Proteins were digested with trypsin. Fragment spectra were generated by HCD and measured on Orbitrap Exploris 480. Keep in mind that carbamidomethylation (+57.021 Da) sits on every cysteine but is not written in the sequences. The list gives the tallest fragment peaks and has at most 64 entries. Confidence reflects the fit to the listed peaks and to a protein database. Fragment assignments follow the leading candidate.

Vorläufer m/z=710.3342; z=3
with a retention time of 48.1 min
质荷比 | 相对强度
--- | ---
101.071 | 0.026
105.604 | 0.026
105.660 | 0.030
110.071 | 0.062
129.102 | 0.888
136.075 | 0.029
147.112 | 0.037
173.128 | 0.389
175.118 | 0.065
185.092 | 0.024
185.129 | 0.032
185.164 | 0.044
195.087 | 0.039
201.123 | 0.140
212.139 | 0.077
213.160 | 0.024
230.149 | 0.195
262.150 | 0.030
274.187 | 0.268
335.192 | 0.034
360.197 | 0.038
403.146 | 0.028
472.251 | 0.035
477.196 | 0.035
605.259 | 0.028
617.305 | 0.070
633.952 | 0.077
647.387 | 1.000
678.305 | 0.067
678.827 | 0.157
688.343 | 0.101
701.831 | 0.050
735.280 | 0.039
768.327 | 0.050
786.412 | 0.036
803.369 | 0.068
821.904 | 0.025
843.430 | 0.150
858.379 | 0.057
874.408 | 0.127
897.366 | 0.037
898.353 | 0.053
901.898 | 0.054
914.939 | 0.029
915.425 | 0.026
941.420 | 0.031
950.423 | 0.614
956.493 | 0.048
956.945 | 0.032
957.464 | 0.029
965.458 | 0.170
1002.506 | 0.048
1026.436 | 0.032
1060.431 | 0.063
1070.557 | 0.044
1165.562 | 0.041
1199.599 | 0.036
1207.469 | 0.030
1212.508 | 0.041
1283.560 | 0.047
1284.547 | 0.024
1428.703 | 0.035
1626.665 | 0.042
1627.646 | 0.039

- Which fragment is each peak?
  136.075 is immonium Y | 175.118 is y1 | 212.139 is b2-H2O | 230.149 is b2 | 274.187 is y2 | 477.196 is int PSYE | 617.305 is y5 | 633.952 is y16^3 | 688.343 is y6 | 735.280 is int PSYEEE | 803.369 is y7 | 858.379 is y14^2 | 874.408 is y8 | 901.898 is y15^2 | 941.420 is y16-H2O^2 | 950.423 is y16^2 | 1002.506 is y9 | 1165.562 is y10

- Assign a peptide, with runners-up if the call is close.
  TKPSYEEEYKADAPMDVR
How sure: 0.99
Probable co-eluting peptide: TVTGEDVTQENLGGASVHSTK, 3+, precursor 710.68. Ions: 147.112 is y1 | 201.123 is b2 | 335.192 is y3 | 472.251 is y4 | 786.412 is y8 | 843.430 is y9 | 1070.557 is y11 | 1199.599 is y12 | 1428.703 is y14